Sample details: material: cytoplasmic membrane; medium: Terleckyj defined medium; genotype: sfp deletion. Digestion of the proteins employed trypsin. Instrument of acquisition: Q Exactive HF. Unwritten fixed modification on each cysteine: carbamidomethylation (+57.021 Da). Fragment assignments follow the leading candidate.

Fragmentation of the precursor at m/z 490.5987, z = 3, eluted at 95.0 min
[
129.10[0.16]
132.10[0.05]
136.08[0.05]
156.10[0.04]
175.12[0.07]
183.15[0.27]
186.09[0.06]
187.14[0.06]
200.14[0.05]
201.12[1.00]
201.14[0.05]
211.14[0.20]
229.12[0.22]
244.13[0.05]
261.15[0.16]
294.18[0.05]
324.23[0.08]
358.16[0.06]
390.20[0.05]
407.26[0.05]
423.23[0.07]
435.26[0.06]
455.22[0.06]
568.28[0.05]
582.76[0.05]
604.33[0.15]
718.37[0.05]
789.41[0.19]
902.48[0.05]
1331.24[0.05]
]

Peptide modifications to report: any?
No, none to report.

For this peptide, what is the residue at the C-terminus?
Lysine, symbol K.

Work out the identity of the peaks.
201.12 a(2); 183.15 int(PL-CO); 229.12 b(2); 211.14 int(PL); 789.41 y(7); 261.15 y(2); 129.10 y(1)-H2O; 604.33 y(5); 324.23 int(PLL); 455.22 b(4); 186.09 int(AN); 358.16 b(3); 718.37 y(6); 902.48 y(8); 244.13 y(2)-NH3; 390.20 y(3)

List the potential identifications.
DIEPLLANLTENK
ID confidence: 99%
Close rivals: nothing close

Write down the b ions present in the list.
b2, b3 and b4.

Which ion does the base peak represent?
m/z 201.12 is identified as a(2), representing the first 2 residues (DI), charge 1+, minus CO.

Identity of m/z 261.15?
mz=261.15; ion=y(2); description=the last 2 residues (NK), charge 1+